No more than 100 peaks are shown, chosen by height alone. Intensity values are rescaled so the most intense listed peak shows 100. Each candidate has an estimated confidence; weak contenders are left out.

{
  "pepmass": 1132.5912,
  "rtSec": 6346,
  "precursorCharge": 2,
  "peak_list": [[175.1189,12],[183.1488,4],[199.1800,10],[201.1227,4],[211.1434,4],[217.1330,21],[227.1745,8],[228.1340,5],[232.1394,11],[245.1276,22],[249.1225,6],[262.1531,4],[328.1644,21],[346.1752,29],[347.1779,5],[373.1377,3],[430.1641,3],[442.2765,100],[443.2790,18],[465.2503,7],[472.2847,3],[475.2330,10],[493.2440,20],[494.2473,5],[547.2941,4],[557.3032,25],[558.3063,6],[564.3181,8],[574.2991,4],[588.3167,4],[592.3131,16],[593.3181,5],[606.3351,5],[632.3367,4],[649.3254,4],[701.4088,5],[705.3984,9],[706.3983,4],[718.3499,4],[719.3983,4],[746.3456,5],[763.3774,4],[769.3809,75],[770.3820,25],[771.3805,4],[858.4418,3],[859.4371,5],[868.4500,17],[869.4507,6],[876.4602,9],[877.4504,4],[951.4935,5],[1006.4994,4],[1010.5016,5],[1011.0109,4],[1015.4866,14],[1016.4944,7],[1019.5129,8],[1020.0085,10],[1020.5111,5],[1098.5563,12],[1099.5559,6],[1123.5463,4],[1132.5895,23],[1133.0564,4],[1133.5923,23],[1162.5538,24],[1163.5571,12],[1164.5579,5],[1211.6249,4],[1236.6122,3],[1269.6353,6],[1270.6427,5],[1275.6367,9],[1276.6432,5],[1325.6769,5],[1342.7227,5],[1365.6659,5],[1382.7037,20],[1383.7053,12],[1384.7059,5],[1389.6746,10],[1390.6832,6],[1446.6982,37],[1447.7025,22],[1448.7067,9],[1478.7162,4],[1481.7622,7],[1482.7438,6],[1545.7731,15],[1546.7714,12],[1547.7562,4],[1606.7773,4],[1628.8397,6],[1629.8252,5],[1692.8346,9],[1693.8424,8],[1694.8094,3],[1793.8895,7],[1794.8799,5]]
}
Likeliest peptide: LLPFTFVGNLFM[Oxidation]VPDDPLGR
How sure: near certain, 99%
Modified residues: oxidation on M12; Elemental formula: C107H162N24O28S; Monoisotopic mass: 2263.1711 Da; Precursor mass error: -1.4 ppm; Backbone bonds with an ion: 15 of 19; Source protein: Protein KHNYN (KHNYN, O15037); Order not shown by the fragments: P3-F4, P14-D15, P17-L18
Peaks accounted for: y1 +R = 175.1189; y2 +G = 232.1394; y4 +PL = 442.2765; y5 +D = 557.3032; y7 +PD = 769.3809; y8 +V = 868.4500; y9 +M[Oxidation] = 1015.4866; y10 +F = 1162.5538; y11 +L = 1275.6367; y12 +N = 1389.6746; y13 +G = 1446.6982; y14 +V = 1545.7731; y15 +F = 1692.8346; y16 +T = 1793.8895; y18++ +PF = 1019.5129; b2 +LL = 227.1745; y9-CH4SO = 951.4935; y10-CH4SO = 1098.5563; y12-CH4SO = 1325.6769; y13-CH4SO = 1382.7037; y14-CH4SO = 1481.7622; y15-CH4SO = 1628.8397; y18-H2O++ = 1010.5016; b6-H2O = 701.4088; a2 = 199.1800; precursor++ = 1132.5895; internal LP-CO = 183.1488; internal LP = 211.1434; internal PF-CO = 217.1330; internal NL = 228.1340; internal PF = 245.1276; internal FT = 249.1225; internal PFT-H2O = 328.1644; internal PFT = 346.1752; internal PFTF = 493.2440; internal PFTFV = 592.3131; internal PFT isotope = 347.1779; y4 isotope = 443.2790; internal PFTF isotope = 494.2473; y5 isotope = 558.3063; internal PFTFV isotope = 593.3181; y7 isotope = 770.3820; y7 2nd isotope = 771.3805; y8 isotope = 869.4507; y18-H2O++ isotope = 1011.0109; y9 isotope = 1016.4944; y18++ isotope = 1020.0085; y18++ 2nd isotope = 1020.5111; y10-CH4SO isotope = 1099.5559; y10 isotope = 1163.5571; y10 2nd isotope = 1164.5579; y11 isotope = 1276.6432; y13-CH4SO isotope = 1383.7053; y13-CH4SO 2nd isotope = 1384.7059; y12 isotope = 1390.6832; y13 isotope = 1447.7025; y13 2nd isotope = 1448.7067; y14 isotope = 1546.7714; y15 isotope = 1693.8424; y16 isotope = 1794.8799

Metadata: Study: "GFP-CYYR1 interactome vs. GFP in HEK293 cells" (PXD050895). The material is from Homo sapiens. The sample: strain: HEK293; material: cell lysate; extract: GFP-Trap affinity pull-down. Peptides were produced with trypsin as the protease. Acquisition details: instrument Q Exactive HF-X, fragmentation HCD.